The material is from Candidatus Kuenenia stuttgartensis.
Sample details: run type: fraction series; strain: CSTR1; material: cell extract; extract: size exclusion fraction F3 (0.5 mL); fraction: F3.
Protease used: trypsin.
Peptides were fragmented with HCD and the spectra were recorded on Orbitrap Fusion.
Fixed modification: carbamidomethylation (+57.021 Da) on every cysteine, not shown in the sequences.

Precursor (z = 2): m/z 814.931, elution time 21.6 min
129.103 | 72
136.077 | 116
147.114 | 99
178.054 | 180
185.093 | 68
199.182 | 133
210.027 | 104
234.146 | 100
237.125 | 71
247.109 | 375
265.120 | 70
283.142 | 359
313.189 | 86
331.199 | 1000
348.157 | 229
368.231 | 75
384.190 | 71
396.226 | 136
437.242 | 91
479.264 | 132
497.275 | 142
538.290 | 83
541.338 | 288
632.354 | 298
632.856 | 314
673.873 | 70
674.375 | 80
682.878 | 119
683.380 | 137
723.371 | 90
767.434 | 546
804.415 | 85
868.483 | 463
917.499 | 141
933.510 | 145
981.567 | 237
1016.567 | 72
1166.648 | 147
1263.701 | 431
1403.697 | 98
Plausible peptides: {"YTTPGQITPEPIPSK": "high"}
Theoretical neutral mass: 1627.8457 Da
Bonds covered: 10 of 14
Source protein: SPOR domain-containing protein (KsCSTR_43070, Q1PX67)
Location: 102-116
Measured neutral mass: 1627.847 Da
What each peak is:
y1 147.114
y2 234.146
y3 331.199
y5 541.338
y7 767.434
y8 868.483
y9 981.567
y11 1166.648
y12 1263.701
y12 2+ 632.354
y13 2+ 682.878
b2 265.120
y1-H2O 129.103
y3-H2O 313.189
y13-H2O 2+ 673.873
b2-H2O 247.109
b3-H2O 348.157
a2 237.125
int PS 185.093
int PGQ 283.142
int TPGQ 384.190
int PGQI 396.226
int PEPI 437.242
int PGQIT 497.275
immonium Y 136.077
y12 2+ 13C 632.856
y13-H2O 2+ 13C 674.375
y13 2+ 13C 683.380